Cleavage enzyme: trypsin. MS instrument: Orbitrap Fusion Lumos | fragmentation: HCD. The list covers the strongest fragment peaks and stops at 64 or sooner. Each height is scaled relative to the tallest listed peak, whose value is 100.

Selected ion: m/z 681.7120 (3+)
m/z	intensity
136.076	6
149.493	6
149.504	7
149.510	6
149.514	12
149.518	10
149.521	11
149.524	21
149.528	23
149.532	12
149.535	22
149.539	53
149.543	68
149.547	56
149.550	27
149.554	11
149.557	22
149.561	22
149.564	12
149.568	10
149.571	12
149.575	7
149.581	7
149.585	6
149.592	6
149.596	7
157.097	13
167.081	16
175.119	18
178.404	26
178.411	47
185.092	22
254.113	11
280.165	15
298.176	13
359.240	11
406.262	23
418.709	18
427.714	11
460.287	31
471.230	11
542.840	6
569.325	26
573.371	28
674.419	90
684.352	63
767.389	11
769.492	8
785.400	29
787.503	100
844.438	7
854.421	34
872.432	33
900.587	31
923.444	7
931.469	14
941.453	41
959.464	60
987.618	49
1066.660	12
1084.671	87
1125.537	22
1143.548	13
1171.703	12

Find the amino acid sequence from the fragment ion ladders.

The precursor is at m/z 681.7120, its charge is 3+, and its neutral mass is 2042.114 Da.

y series from the C-terminal end, starting value H2O + H+ (19.018):
y1 175.119: +156.101 = R
y3 359.240: +184.121 = perhaps A + L/I (order unknown)
y4 460.287: +101.047 = T
y5 573.371: +113.084 = L/I
y6 674.419: +101.048 = T
y7 787.503: +113.084 = L/I
y8 900.587: +113.084 = L/I
y9 987.618: +87.031 = S
y10 1084.671: +97.053 = P
y11 1171.703: +87.032 = S
From the last y ion to the whole peptide (MH+): 871.42 = unidentified residues

The b series is read from the N-terminus and starts from a proton (1.007):
b1 406.262: +405.255 = T with the terminal +304.21
b2 569.325: +163.063 = Y
b3 684.352: +115.027 = D
b4 785.400: +101.048 = T
b5 872.432: +87.032 = S
b6 959.464: +87.032 = S
b8 1143.548: +184.084 = perhaps P + S (order unknown)

From these steps alone: [+304.2071]-TYDTSSPSLLTLT<gap 184.121>R. L = Leu or Ile.

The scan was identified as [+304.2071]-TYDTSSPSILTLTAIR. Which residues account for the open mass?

184.121: AI, 184.121 by calculation
Peptide mass: 2042.122 Da (calculated).

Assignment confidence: 99%
Identified fragments:
- 175.119: y1 +R
- 359.240: y3 +AI
- 460.287: y4 +T
- 573.371: y5 +L
- 674.419: y6 +T
- 787.503: y7 +L
- 900.587: y8 +I
- 987.618: y9 +S
- 1084.671: y10 +P
- 542.840: y10(2+)
- 1171.703: y11 +S
- 406.262: b1 +[+304.2071]-T
- 569.325: b2 +Y
- 684.352: b3 +D
- 785.400: b4 +T
- 872.432: b5 +S
- 959.464: b6 +S
- 1143.548: b8 +PS
- 769.492: y7-H2O
- 1066.660: y10-H2O
- 767.389: b4-H2O
- 854.421: b5-H2O
- 941.453: b6-H2O
- 1125.537: b8-H2O
- 844.438: a5
- 931.469: a6
- 157.097: SP-CO internal
- 167.081: SP-H2O internal
- 185.092: SP internal
- 280.165: PSI-H2O internal
- 298.176: PSI internal
- 136.076: imm(Y)